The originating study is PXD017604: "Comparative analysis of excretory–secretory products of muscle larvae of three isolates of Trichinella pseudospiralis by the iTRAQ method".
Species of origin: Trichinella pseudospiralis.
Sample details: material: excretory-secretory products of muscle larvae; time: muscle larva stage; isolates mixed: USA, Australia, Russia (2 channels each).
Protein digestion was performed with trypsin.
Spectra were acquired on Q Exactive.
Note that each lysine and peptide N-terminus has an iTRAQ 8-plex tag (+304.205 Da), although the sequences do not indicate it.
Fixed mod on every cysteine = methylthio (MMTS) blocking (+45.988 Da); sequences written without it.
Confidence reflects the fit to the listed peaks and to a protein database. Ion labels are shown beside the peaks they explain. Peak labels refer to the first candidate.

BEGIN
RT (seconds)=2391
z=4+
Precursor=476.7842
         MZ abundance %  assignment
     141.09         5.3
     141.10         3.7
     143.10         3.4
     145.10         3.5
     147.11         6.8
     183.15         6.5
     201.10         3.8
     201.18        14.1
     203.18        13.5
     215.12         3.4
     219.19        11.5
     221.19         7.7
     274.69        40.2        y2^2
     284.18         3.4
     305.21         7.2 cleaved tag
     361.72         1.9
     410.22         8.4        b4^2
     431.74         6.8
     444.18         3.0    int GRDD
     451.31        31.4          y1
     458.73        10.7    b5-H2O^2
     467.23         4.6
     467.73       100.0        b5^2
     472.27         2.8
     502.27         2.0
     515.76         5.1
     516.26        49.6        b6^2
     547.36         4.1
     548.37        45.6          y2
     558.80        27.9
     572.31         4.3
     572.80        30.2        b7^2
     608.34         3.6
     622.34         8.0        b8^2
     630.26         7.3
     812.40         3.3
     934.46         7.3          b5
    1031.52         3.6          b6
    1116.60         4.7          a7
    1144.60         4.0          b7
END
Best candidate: WGRDDPIVLPK
Confidence in the match: 0.99
Next best: none
PTMs: only the fixed ones; Elemental formula: C74[13C]14H142N22[15N]2O22; Bond coverage: 7 of 10; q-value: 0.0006; Precursor neutral mass: 1903.108 Da; Order not fixed by the main ion series: W1-D4